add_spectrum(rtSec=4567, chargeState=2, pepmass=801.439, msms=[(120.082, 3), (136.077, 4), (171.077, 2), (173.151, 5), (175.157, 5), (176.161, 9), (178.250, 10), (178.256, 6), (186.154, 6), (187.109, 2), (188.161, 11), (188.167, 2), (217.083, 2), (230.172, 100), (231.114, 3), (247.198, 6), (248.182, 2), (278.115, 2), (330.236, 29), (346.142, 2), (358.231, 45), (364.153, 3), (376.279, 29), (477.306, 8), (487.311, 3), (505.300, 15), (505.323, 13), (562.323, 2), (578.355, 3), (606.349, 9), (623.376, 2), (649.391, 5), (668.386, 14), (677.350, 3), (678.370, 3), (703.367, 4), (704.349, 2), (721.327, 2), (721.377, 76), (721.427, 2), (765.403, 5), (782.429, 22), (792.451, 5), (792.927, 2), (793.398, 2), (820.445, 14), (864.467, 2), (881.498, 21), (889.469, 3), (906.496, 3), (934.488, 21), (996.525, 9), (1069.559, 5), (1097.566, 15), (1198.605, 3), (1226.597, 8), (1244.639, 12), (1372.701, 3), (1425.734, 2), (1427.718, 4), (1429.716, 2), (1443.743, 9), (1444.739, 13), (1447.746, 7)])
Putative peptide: [TMT6plex]-QFTDVNYEK[TMT6plex] 99%
Modified residues: a TMT 6/10/11-plex tag on the N-terminus and a TMT 6/10/11-plex tag on K9 | Chemical formula: C67[13C]8H114N14[15N]2O22 | Calculated monoisotopic mass: 1600.8503 Da | Share of listed intensity explained: 76% | Bonds covered: 8 of 8 | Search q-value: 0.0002 | Protein: Uncharacterized protein (Dhaf_4679, B8FXS5) | Organism: Desulfitobacterium hafniense | Precursor neutral mass: 1600.863 Da | Order not fixed by the main ion series: none
Fragment matches: Imm-F (120.082); Imm-Y (136.077); internal TD (217.083); intact tag (230.172); internal NY (278.115); a1 (330.236); internal FTD-18 (346.142); b1 (358.231); internal FTD (364.153); y1 (376.279); a2 (477.306); y2-18 (487.311); b2 (505.300); y2 (505.323); a3 (578.355); b3 (606.349); y3 (668.386); b4-18 (703.367); b4-17 (704.349); b4 (721.377); y4-17 (765.403); y4 (782.429); a5 (792.451); precursor-17^2 (792.927); b5 (820.445); y5-17 (864.467); y5 (881.498); a6 (906.496); b6 (934.488); y6 (996.525); a8 (1198.605); b8 (1226.597); y8 (1244.639)

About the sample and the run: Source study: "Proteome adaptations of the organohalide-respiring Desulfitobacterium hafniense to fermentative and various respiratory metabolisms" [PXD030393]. Sample source (organism): Desulfitobacterium hafniense DCB-2. Cleavage enzyme: trypsin. Fragmentation was carried out by HCD, with Orbitrap Fusion Lumos as the instrument.